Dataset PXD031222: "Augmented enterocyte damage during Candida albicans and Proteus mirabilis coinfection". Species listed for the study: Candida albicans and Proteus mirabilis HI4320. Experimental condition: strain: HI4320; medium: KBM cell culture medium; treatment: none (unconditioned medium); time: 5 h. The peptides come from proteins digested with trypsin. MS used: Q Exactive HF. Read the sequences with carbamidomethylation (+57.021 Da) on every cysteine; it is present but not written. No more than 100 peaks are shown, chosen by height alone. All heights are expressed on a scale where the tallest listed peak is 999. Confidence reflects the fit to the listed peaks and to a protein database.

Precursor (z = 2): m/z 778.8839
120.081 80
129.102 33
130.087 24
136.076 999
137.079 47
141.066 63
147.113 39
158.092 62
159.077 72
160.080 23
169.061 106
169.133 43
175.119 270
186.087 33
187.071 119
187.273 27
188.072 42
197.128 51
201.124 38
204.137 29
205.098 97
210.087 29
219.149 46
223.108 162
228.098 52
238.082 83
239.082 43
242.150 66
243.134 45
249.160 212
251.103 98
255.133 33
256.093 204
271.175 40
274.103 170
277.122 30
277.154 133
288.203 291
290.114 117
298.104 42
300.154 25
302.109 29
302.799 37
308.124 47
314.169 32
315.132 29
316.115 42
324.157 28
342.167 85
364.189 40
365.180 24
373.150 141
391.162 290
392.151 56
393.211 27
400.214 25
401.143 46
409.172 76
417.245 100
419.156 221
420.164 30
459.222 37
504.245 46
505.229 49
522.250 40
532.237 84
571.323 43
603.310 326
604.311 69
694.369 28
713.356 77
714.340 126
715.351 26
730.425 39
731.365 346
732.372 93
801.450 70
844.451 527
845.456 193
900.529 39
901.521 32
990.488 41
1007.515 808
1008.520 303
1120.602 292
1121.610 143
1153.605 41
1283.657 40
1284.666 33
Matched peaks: [(175.119, "y1+ +R"), (288.203, "y2+ +L"), (417.245, "y3+ +E"), (603.310, "y5+ +GE"), (731.365, "y6+ +Q"), (844.451, "y7+ +I"), (1007.515, "y8+ +Y"), (1120.602, "y9+ +L"), (1283.657, "y10+ +Y"), (187.071, "b2+ +EG"), (274.103, "b3+ +S"), (158.092, "y1-NH3+"), (271.175, "y2-NH3+"), (400.214, "y3-NH3+"), (713.356, "y6-H2O+"), (714.340, "y6-NH3+"), (990.488, "y8-NH3+"), (169.061, "b2-H2O+"), (256.093, "b3-H2O+"), (419.156, "b4-H2O+"), (532.237, "b5-H2O+"), (159.077, "a2+"), (186.087, "int. QG"), (223.108, "int. SY-CO"), (242.150, "int. IQ"), (243.134, "int. EL"), (249.160, "int. YL-CO"), (251.103, "int. SY"), (277.154, "int. YL"), (290.114, "int. GSY-H2O"), (298.104, "int. GEE-H2O"), (308.124, "int. GSY"), (315.132, "int. QGE"), (316.115, "int. GEE"), (364.189, "int. SYL"), (136.076, "imm Y"), (137.079, "imm Y isotope"), (160.080, "a2+ isotope"), (188.072, "b2+ isotope"), (420.164, "b4-H2O+ isotope"), (604.311, "y5+ isotope"), (732.372, "y6+ isotope"), (845.456, "y7+ isotope"), (1008.520, "y8+ isotope"), (1121.610, "y9+ isotope"), (1284.666, "y10+ isotope")]
Proposed sequence: EGSYLYIQGEELR (very strong)
Molecular formula: C69H105N17O24; Calculated mass: 1555.7518 Da; Error: +0.9 ppm; Backbone bonds with an ion: 10 of 12; From protein: Dipeptidase E (pepE, B4EWD8); Position in protein: 193-205; Species: Proteus mirabilis; Residues whose order the peaks leave open: E1-G2, G9-E10